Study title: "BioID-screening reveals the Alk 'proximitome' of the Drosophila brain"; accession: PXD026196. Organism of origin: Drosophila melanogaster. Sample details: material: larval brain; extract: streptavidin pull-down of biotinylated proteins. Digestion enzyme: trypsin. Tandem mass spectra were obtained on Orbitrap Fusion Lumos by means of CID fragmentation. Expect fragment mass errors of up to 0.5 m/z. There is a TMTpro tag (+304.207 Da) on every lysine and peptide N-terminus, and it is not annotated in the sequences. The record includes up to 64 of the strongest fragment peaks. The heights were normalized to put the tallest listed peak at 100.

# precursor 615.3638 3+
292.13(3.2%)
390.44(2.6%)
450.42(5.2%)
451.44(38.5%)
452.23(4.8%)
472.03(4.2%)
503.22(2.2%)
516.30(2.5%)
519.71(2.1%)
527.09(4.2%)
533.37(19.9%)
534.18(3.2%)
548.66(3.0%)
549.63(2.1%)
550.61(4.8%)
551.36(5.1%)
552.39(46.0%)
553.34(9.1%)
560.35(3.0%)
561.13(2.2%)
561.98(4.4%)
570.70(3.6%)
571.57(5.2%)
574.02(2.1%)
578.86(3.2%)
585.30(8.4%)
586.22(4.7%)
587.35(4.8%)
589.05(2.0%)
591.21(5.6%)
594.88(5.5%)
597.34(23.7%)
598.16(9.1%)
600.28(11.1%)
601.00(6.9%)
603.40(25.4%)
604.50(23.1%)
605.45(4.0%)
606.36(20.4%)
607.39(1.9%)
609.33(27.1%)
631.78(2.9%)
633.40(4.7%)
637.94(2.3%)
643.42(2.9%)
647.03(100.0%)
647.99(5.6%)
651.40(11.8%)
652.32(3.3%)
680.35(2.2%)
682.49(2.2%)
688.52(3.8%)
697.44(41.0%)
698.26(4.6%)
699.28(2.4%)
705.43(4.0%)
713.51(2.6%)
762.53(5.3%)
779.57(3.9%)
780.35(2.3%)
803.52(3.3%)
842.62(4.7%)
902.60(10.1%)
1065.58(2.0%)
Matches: {"ELGAQVYQVTK": "99%"}
PTMs: only the fixed ones | Molecular formula: C71[13C]14H140N16[15N]4O24 | Precursor mass error: -0.3 ppm | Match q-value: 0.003 | Order not shown by the fragments: E1-A4
Assigned peaks: b9++ 647.03 | y2 552.39 | b10++ 697.44 | y1 451.44 | precursor-H2O+++ 609.33 | b8++ 597.34 | b7++ 533.37 | y3 651.40 | b6 902.60 | y2 13C 553.34 | y7++ 585.30 | y5++ 472.03 | y4 779.57 | y3 13C 652.32 | b5 803.52 | b7 1065.58